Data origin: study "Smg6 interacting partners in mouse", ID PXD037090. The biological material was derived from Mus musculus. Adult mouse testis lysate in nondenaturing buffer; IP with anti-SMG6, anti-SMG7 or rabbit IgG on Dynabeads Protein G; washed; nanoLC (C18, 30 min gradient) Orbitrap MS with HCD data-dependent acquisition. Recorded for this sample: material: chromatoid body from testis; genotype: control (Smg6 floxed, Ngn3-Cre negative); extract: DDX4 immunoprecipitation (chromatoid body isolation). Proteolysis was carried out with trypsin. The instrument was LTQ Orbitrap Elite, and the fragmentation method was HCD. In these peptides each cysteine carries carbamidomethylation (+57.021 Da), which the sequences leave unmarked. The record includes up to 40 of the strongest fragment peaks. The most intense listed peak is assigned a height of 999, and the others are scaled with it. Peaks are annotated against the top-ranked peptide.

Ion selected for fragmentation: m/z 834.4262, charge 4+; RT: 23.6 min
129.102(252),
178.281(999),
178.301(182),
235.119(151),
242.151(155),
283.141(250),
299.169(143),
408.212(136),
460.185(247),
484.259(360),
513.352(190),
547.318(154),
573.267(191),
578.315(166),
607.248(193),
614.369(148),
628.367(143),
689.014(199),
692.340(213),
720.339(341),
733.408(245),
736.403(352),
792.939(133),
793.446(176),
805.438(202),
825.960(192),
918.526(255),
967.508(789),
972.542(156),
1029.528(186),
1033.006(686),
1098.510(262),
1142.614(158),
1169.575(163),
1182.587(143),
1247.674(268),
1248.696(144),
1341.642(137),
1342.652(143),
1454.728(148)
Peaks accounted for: y5 = 547.318, y6 = 733.408, y8 = 967.508, y8++ = 484.259, y10 = 1169.575, y12 = 1341.642, y13 = 1454.728, y19++ = 1033.006, y19+++ = 689.014, b9 = 1029.528, b10 = 1142.614, int(QPG) = 283.141, int(GLQ) = 299.169, y12 M+1 = 1342.652
Best hit: TLKCELQVGLQPGQAEQLTASDPHWLTTGR
P(correct): 90%
Molecular formula: C144H232N42O47S
Calculated mass: 3333.6776 Da